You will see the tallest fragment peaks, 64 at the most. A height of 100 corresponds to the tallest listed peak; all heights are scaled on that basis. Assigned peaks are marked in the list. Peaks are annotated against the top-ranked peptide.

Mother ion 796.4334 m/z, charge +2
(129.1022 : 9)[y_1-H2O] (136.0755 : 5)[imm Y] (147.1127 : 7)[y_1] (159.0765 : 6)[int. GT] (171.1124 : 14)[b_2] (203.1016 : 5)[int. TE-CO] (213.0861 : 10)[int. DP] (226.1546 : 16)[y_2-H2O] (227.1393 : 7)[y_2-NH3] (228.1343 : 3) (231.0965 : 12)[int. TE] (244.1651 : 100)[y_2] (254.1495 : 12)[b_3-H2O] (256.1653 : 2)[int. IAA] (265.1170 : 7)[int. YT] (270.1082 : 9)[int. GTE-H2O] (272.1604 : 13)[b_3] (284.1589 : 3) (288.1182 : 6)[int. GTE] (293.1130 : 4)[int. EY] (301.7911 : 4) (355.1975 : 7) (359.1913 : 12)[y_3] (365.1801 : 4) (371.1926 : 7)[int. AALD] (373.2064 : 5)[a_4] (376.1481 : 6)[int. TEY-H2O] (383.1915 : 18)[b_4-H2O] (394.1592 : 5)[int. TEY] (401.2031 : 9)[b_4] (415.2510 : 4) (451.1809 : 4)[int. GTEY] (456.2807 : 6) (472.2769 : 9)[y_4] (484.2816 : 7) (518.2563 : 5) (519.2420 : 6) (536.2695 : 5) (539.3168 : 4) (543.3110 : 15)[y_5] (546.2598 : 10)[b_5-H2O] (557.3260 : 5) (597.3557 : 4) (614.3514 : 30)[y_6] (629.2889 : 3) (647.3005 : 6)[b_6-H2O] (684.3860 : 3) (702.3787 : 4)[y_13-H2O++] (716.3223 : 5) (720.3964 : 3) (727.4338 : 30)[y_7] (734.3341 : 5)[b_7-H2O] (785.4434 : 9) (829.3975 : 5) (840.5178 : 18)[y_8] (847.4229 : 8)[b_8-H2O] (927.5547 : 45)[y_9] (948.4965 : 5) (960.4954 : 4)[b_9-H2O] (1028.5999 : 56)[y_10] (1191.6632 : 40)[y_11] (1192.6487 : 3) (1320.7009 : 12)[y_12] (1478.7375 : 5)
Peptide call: LGTEYTSLIAALDPK
Certainty: 0.99
Not ruled out: nothing close
Modified residues: none
Error: +1.1 ppm
Backbone bonds with an ion: 13 of 14
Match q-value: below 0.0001
Source protein: NAD-specific glutamate dehydrogenase (SMACR_01896, A0A8S8ZTD9)
Position in protein: 423-437

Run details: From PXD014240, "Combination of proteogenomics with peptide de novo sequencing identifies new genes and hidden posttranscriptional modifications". Sample: Sordaria macrospora. Experimental condition: strain: R19027 (wild type); genotype: wild type; genome: PRJNA391581; material: mycelium; time: 7 days; medium: BMM liquid medium; method: trypsin digestion, pH 8. The digesting enzyme was trypsin.